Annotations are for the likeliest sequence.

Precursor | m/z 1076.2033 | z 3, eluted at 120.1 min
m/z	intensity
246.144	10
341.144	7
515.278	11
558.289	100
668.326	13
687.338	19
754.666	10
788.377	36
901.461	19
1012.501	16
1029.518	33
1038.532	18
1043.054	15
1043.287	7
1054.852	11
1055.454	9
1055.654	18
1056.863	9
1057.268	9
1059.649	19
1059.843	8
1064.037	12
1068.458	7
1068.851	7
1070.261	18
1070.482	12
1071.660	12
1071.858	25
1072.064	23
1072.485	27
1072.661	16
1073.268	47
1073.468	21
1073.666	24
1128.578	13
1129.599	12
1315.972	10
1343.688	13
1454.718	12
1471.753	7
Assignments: 558.289 y5; 687.338 y6; 788.377 y7; 901.461 y8; 1029.518 y9; 1128.578 y10; 1343.688 y12; 1471.753 y13; 1012.501 y9-NH3; 1454.718 y13-NH3; 1038.532 b11-H2O; 341.144 internal-PQD
Putative peptide: GVSVEAELGTLGGIEEDVQNTVQLTEPQDAK, 0.90
Explained intensity: 41% | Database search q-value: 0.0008 | Source protein: Fructose-bisphosphate aldolase (fba, A8B2U2) | Species: Giardia intestinalis | Neutral mass: 3225.588 Da | Residues the ladder does not order: G1-V18, N20-T21, P27-K31

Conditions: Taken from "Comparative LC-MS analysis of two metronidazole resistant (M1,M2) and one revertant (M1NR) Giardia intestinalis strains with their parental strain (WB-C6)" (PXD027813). The material is from Giardia lamblia ATCC 50803. Experimental condition: material: trophozoite cells; medium: TYI-S-33; strain: WB-C6; genotype: parental, metronidazole sensitive. Peptides were produced with trypsin as the protease. The fragmentation method was HCD, and the measurements were made on Q Exactive Plus.